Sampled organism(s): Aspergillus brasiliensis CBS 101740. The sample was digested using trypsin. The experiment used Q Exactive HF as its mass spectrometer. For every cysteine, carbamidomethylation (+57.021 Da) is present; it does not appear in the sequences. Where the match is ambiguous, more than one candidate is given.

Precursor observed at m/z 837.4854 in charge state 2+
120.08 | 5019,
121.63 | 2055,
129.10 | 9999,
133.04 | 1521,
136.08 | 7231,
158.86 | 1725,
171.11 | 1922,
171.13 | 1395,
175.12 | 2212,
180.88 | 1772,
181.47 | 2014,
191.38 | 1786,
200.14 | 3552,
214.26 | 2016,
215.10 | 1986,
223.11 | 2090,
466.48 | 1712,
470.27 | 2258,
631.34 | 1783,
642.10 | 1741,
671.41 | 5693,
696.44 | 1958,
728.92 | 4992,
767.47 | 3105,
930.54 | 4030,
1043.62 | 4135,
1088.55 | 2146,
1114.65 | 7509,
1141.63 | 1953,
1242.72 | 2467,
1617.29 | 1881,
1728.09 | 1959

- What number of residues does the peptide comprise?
  15 residues in total.

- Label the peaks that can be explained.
  y6 (631.34), b4 (470.27), b6 +LI (696.44), b7 +A (767.47), b8 +Y (930.54), b9 +I (1043.62), b10 +A (1114.65), b12(2+) +KV (671.41), b13(2+) +D (728.92), internal-AK (200.14), immonium Y (136.08)

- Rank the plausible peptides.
  - RVVDLIAYIAKVDAQ, 0.99

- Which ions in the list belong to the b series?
  b4, b6, b7, b8, b9, b10, b12 and b13.

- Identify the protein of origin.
  Glyceraldehyde-3-phosphate dehydrogenase (ASPBRDRAFT_196232, A0A1L9UKG1), residues 322 to 336.